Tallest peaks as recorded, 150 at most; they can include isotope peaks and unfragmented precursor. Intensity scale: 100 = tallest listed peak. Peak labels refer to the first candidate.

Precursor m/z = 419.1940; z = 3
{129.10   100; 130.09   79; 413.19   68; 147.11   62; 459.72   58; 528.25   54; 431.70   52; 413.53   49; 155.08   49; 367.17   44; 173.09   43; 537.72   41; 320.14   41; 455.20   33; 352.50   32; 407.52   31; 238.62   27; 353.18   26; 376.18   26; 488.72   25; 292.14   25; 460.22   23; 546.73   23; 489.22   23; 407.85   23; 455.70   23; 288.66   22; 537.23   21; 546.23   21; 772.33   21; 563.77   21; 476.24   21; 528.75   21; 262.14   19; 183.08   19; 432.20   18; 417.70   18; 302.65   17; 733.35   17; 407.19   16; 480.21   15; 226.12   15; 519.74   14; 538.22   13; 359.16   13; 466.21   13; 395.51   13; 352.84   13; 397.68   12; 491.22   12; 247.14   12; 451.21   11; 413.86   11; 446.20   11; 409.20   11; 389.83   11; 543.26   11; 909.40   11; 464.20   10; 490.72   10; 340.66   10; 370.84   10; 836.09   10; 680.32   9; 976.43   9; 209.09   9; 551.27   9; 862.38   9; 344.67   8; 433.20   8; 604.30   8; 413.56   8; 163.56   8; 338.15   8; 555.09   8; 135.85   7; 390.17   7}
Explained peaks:
mz,ion
129.10,y_1-H2O
130.09,y_1-NH3
147.11,y_1
173.09,a_2
183.08,b_2-H2O
238.62,b_4-H2O(2+)
262.14,y_2
302.65,b_5-H2O(2+)
320.14,b_3-H2O
338.15,b_3
352.50,y_8(3+)
352.84,y_8(3+)+i
359.16,y_3-NH3
367.17,b_6-H2O(2+)
376.18,y_3
413.19,p-H2O(3+)
413.53,p-H2O(3+)+i
413.86,p-H2O(3+)+2i
431.70,b_7-H2O(2+)
432.20,b_7-H2O(2+)+i
451.21,y_7-NH3(2+)
459.72,y_7(2+)
460.22,y_7(2+)+i
476.24,b_4-H2O
488.72,b_8-H2O(2+)
519.74,y_8-NH3(2+)
528.25,y_8(2+)
528.75,y_8(2+)+i
543.26,int. RQEE
546.23,b_9-H2O(2+)
546.73,b_9-H2O(2+)+i
551.27,int. HRQE
563.77,y_9(2+)
604.30,b_5-H2O
733.35,b_6-H2O
862.38,b_7-H2O
976.43,b_8-H2O
Hits:
#1 EAHRQEENDK 0.99
PTMs: none | Theoretical neutral mass: 1254.5589 Da | Precursor mass error: +1.0 ppm | Backbone bonds with an ion: 6 of 9 | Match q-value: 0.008 | Species: Trichoplusia ni | Order not shown by the fragments: R4-E7

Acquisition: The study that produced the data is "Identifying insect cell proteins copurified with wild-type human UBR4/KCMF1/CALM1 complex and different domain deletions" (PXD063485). Taxonomy: Trichoplusia ni. Experimental condition: strain: High Five cells; material: purified recombinant human UBR4/KCMF1/CALM1 complex with copurified insect proteins; extract: HisTrap affinity and size-exclusion purification. The peptides result from digestion with trypsin. Peptides were fragmented with HCD and the spectra were recorded on Orbitrap Exploris 480.